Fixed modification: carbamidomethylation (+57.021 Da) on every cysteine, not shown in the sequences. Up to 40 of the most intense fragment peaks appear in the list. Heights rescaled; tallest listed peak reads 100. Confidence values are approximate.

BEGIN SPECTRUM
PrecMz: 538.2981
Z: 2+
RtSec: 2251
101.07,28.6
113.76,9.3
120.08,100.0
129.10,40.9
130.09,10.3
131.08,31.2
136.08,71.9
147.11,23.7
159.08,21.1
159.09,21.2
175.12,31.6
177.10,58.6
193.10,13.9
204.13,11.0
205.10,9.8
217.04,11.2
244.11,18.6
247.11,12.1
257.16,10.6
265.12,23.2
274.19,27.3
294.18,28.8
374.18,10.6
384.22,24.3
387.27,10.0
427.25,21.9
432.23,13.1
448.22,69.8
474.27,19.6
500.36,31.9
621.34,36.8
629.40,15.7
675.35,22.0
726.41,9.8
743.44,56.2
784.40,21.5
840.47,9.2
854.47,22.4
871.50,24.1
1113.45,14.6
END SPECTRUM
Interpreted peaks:
| m/z | ion |
|---|---|
| 175.12 | y1 +R |
| 274.19 | y2 +V |
| 387.27 | y3 +I |
| 500.36 | y4 +L |
| 629.40 | y5 +E |
| 743.44 | y6 +N |
| 871.50 | y7 +Q |
| 205.10 | b2 +GF |
| 257.16 | y2-NH3 |
| 726.41 | y6-NH3 |
| 854.47 | y7-NH3 |
| 427.25 | y7-H2O(2+) |
| 784.40 | b7-H2O |
| 177.10 | a2 |
| 101.07 | imm(Q) |
| 120.08 | imm(F) |
Peptide matches:
* GFQNELIVR	confident, 99%
PTMs: none
Intensity explained: 46%
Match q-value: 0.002
Precursor neutral mass: 1074.582 Da

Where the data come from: Proteolysis: trypsin. Measurements were performed with Q Exactive HF-X as the instrument.